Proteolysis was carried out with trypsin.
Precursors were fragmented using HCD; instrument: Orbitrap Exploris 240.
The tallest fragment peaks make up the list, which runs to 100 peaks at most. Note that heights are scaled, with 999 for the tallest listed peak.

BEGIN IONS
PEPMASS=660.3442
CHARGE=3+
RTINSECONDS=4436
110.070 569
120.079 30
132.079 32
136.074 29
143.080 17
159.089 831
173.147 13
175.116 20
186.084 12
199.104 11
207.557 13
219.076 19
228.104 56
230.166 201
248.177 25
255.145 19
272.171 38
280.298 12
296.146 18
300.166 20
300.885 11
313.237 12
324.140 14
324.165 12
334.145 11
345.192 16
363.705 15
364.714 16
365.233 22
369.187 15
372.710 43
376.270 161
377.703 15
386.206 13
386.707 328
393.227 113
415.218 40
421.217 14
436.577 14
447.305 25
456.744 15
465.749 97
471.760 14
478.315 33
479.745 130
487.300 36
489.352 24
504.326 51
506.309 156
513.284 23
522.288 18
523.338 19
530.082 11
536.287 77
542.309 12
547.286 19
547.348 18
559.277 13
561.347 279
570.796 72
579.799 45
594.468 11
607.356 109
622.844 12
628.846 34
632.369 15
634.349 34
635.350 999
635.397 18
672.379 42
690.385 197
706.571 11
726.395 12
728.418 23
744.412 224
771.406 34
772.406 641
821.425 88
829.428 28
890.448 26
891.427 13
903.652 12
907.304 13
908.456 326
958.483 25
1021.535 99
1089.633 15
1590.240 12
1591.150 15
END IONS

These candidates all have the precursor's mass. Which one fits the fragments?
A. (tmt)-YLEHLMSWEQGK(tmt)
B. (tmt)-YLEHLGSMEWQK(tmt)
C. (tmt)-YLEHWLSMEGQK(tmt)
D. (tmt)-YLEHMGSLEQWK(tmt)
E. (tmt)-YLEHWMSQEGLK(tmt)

C. Matched b and y ion counts: 8 for A, 8 for B, 16 for C, 6 for D and 10 for E.

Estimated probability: 99%
Peak identities:
mz,ion
110.07,H immonium
136.07,Y immonium
159.09,W immonium
186.08,int. GQ
219.08,int. SM
230.17,cleaved tag
272.17,int. WL-CO
296.15,int. HW-CO
300.17,int. WL
324.14,int. HW
365.23,a1
376.27,y1
377.70,b4-H2O²⁺
386.71,b4²⁺
393.23,b1
478.32,a2
479.75,b5²⁺
487.30,y2-NH3
504.33,y2
506.31,b2
536.29,b6²⁺
561.35,y3
570.80,b7-H2O²⁺
579.80,b7²⁺
607.36,a3
635.35,b3
672.38,y4-H2O
690.39,y4
744.41,a4
772.41,b4
821.43,y5
890.45,y6-H2O
891.43,y6-NH3
908.46,y6
958.48,b5
1021.54,y7